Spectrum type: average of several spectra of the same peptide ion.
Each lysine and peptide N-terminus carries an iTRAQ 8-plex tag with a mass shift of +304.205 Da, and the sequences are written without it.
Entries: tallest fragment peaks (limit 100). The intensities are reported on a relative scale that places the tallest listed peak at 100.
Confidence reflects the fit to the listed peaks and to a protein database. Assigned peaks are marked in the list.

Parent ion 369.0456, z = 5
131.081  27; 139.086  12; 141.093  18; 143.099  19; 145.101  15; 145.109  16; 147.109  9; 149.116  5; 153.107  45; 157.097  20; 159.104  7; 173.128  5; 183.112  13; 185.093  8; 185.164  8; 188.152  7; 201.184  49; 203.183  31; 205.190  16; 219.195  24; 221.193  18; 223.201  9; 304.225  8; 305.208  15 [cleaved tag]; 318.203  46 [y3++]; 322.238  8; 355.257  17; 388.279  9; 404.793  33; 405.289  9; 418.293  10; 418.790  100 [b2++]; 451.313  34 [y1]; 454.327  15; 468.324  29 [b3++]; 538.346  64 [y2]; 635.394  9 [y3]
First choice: KVVISAPSK, 0.99
Modifications: only the fixed ones | Elemental formula: C63[13C]21H149N20[15N]3O21 | Calculated monoisotopic mass: 1840.1914 Da | Order taken from the database: K1-V2, I4-A6

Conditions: This sample is of Arabidopsis thaliana origin. Fragmentation was carried out by HCD.